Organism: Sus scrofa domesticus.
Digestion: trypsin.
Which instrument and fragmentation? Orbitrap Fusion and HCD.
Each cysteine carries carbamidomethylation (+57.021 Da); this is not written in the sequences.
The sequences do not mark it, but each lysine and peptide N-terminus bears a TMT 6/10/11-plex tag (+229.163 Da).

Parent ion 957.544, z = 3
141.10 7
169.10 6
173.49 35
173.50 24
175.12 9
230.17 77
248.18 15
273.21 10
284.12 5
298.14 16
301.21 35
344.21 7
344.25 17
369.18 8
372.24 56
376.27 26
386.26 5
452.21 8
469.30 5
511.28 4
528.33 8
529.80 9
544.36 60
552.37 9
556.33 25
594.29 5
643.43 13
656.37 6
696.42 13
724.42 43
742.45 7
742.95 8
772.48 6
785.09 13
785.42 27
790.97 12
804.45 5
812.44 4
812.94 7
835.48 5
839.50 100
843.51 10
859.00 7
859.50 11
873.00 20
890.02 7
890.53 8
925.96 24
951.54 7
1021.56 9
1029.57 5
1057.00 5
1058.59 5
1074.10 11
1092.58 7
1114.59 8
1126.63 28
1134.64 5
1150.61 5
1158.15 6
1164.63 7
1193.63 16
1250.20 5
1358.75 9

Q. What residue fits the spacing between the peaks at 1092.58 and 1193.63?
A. The spacing comes out at 101.05. That corresponds to threonine (T), residue mass 101.05.

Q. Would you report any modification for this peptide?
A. No, none.

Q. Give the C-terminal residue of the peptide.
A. Lysine (K)

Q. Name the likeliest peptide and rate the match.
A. AAPSPAPAEATPPKPGEAEVPAK
Confidence: firm

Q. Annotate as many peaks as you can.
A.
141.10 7 int(AP-CO)
169.10 6 int(AP)
173.49 35 ?
173.50 24 ?
175.12 9 ?
230.17 77 whole tag
248.18 15 ?
273.21 10 a1
284.12 5 int(PGE)
298.14 16 int(PAE)
301.21 35 b1
344.21 7 ?
344.25 17 a2
369.18 8 int(APAE)
372.24 56 b2
376.27 26 y1
386.26 5 ?
452.21 8 ?
469.30 5 b3
511.28 4 ?
528.33 8 a4
529.80 9 ?
544.36 60 y3
552.37 9 int(PPK)
556.33 25 b4
594.29 5 ?
643.43 13 y4
656.37 6 ?
696.42 13 a6
724.42 43 b6
742.45 7 y10^2
742.95 8 y10^2 isotope
772.48 6 y5
785.09 13 ?
785.42 27 ?
790.97 12 y11^2
804.45 5 ?
812.44 4 ?
812.94 7 ?
835.48 5 int(PPKPGE)
839.50 100 y12^2
843.51 10 y6
859.00 7 ?
859.50 11 ?
873.00 20 b14^2
890.02 7 y13^2
890.53 8 y13^2 isotope
925.96 24 ?
951.54 7 p-H2O^3
1021.56 9 ?
1029.57 5 y8
1057.00 5 ?
1058.59 5 ?
1074.10 11 y17^2
1092.58 7 b10
1114.59 8 b19^2
1126.63 28 y9
1134.64 5 ?
1150.61 5 ?
1158.15 6 y19^2
1164.63 7 ?
1193.63 16 b11
1250.20 5 y21^2
1358.75 9 ?